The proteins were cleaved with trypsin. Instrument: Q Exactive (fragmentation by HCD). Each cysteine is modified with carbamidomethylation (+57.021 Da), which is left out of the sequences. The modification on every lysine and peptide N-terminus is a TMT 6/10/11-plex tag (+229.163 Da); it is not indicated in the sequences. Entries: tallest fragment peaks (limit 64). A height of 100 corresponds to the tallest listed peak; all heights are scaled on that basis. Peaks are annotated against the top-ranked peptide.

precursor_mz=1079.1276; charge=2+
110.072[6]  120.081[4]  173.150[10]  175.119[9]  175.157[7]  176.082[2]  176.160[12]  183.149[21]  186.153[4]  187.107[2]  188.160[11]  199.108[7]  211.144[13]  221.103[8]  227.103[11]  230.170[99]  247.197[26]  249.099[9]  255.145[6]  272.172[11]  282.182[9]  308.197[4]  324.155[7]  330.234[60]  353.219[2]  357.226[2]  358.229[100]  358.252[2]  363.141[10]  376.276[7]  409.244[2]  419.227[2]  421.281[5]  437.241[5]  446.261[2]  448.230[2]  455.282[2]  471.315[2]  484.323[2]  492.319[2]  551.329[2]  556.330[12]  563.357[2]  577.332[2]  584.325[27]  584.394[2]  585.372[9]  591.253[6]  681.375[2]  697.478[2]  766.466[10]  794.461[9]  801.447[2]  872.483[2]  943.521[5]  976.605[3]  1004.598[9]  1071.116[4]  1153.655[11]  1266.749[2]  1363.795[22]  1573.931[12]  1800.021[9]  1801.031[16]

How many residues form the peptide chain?
Residue count: 18.

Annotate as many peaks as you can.
y1 = 175.119, y2 = 272.172, y4 = 484.323, y5 = 585.372, y7 = 801.447, y8 = 872.483, y9 = 943.521, y11 = 1153.655, y11 2+ = 577.332, y12 = 1266.749, y13 = 1363.795, y15 = 1573.931, y17 = 1800.021, b1 = 358.229, b2 = 455.282, b3 = 584.325, b4 = 681.375, b5 = 794.461, b7 = 1004.598, y2-NH3 = 255.145, a1 = 330.234, a3 = 556.330, a5 = 766.466, a7 = 976.605, internal PL-CO = 183.149, internal PE-CO = 199.108, internal PL = 211.144, internal PE = 227.103, internal PLA = 282.182, internal PLP = 308.197, internal PEP = 324.155, internal PLAA = 353.219, internal PLPL = 421.281, internal PEPL = 437.241, internal PLPLA = 492.319, internal PLPLAA = 563.357, whole tag = 230.170, y17 isotope = 1801.031

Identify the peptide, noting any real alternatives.
QPEPLPLPLAASETLVPR
Match confidence: confident

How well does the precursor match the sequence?
-0.1 ppm, based on a calculated m/z of 1079.1277.